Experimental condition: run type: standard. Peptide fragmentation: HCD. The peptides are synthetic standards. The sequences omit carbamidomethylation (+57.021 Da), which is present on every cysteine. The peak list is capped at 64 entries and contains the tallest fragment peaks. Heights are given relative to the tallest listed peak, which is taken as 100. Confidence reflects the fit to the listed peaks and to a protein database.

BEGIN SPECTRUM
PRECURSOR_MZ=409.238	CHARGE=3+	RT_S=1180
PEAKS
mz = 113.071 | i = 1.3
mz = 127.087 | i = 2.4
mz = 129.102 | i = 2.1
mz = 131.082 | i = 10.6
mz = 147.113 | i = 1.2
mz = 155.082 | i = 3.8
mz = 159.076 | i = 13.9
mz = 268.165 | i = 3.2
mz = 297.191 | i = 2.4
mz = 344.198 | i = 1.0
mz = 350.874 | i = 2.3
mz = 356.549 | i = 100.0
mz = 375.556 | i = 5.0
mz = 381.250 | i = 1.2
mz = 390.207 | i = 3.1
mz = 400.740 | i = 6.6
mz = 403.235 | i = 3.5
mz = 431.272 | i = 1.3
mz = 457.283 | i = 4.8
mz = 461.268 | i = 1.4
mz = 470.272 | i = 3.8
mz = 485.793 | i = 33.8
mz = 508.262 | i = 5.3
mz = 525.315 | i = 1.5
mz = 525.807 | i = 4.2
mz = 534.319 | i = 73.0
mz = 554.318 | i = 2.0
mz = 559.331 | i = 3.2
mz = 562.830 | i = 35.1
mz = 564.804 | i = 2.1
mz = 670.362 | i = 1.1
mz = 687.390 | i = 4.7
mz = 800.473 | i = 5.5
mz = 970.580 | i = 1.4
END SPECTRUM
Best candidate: TGPGILQQRQK
Confidence: near certain
Alternatives: none close
Mods: none
Monoisotopic mass: 1224.6939 Da
Intensity explained: 93%
Residues the ladder does not order: R9-Q10
Explained peaks: y1 at 147.113 | y3 at 431.272 | y4 at 559.331 | y5 at 687.390 | y5^2 at 344.198 | y6 at 800.473 | y6^2 at 400.740 | y7^2 at 457.283 | y8 at 970.580 | y8^2 at 485.793 | y9^2 at 534.319 | y9^3 at 356.549 | y10^2 at 562.830 | y10^3 at 375.556 | b2 at 159.076 | y1-H2O at 129.102 | y5-NH3 at 670.362 | y9-NH3^2 at 525.807 | y10-NH3^2 at 554.318 | a2 at 131.082 | precursor-H2O^3 at 403.235 | int GP-CO at 127.087 | int GP at 155.082 | int PGI at 268.165 | int PGIL at 381.250